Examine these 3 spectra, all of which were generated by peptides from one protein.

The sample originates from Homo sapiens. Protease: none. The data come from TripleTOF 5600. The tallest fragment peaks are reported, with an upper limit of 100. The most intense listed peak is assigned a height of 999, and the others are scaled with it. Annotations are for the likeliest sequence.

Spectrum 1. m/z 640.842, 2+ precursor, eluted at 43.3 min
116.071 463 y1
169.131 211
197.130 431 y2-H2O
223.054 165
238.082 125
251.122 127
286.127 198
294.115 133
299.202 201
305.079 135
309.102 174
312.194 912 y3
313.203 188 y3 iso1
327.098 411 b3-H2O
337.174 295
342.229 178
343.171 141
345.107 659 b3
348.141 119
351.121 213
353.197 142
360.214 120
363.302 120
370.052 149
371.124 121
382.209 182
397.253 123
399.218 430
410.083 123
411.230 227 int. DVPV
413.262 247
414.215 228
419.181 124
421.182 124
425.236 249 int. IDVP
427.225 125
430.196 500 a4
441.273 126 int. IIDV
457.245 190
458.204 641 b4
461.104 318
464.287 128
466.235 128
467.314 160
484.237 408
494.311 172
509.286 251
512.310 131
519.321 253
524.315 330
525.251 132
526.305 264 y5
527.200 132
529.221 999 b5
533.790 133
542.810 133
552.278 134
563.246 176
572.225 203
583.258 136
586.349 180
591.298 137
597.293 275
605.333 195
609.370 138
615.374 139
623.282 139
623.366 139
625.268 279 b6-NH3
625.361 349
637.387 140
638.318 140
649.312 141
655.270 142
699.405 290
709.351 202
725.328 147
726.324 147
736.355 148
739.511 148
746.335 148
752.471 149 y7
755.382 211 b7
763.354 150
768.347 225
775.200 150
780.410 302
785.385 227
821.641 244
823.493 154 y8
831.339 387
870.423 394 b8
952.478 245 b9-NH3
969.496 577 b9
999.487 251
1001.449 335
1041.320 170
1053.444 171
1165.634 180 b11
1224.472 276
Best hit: DDNIAIIDVPVP, probability 99%

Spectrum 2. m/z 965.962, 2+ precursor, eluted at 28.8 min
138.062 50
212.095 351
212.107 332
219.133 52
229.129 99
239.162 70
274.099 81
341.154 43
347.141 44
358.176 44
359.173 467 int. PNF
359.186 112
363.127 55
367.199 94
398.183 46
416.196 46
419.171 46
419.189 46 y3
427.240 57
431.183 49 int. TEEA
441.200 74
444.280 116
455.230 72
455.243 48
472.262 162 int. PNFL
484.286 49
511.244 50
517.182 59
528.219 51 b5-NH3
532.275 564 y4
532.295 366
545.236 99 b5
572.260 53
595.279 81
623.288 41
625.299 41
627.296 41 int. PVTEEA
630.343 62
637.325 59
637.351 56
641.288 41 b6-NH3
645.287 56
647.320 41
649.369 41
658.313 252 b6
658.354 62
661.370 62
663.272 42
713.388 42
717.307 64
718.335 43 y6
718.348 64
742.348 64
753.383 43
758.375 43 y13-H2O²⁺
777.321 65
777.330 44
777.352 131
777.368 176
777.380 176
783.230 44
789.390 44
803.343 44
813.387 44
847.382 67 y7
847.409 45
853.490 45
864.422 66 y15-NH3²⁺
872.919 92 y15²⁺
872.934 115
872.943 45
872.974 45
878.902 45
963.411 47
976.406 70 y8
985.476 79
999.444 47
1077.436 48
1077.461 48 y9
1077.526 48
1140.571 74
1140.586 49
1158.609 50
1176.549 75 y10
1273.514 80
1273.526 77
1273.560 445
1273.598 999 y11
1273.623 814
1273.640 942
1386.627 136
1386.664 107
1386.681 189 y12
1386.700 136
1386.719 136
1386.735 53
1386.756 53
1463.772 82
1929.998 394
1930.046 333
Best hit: GEPNFLPVTEEADIRED, probability 99%

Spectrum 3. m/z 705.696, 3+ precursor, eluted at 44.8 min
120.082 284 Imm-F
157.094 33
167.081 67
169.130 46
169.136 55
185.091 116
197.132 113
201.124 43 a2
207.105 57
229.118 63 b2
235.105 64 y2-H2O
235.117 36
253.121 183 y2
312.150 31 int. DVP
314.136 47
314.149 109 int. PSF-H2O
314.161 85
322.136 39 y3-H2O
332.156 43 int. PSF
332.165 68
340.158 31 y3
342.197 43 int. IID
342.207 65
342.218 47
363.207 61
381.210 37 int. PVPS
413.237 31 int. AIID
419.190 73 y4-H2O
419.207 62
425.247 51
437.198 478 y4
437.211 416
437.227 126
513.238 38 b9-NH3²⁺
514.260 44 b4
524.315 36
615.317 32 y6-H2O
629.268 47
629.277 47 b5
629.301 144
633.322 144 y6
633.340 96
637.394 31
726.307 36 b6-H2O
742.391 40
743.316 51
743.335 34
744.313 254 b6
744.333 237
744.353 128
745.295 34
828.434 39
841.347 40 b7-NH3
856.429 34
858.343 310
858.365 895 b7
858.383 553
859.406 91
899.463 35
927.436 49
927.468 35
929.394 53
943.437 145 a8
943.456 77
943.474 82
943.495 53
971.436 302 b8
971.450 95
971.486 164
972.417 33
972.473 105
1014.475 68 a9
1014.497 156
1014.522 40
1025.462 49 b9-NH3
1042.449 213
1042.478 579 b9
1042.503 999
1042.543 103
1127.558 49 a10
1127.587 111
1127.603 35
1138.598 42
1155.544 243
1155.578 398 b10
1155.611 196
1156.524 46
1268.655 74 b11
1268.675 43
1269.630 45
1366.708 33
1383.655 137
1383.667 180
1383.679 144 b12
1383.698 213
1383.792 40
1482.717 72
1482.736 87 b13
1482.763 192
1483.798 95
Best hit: DIREDDNIAIIDVPVPSFS, probability 99%

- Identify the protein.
  Integral membrane protein 2A (ITM2A, O43736).

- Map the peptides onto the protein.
  GEPNFLPVTEEADIRED (104-120), DIREDDNIAIIDVPVPSFS (116-134), DDNIAIIDVPVP (120-131).

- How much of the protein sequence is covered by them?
  31 of 263 amino acid residues (12%).